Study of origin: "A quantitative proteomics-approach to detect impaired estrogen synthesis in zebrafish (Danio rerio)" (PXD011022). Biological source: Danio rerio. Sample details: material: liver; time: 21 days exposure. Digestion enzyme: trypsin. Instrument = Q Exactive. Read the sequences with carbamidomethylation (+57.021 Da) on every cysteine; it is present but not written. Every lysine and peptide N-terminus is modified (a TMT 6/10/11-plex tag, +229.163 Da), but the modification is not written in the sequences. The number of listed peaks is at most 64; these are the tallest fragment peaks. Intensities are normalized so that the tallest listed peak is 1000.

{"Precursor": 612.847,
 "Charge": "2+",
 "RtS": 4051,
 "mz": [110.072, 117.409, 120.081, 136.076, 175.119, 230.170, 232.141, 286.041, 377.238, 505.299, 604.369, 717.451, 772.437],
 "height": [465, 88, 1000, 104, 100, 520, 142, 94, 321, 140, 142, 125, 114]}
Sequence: FQVIFEGR (high)
Modified residues: only the fixed ones; Calculated mass: 1223.6865 Da; Explained intensity: 74%; Cleavages seen: 6 of 7; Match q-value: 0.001; Protein: MAM and LDL-receptor class A domain-containing protein 1 isoform X1 (wu:fb63a08, A0AC58HW96)
Identified fragments: F immonium 120.081, y1+ 175.119, whole tag 230.170, y2+ 232.141, b1+ 377.238, b2+ 505.299, b3+ 604.369, b4+ 717.451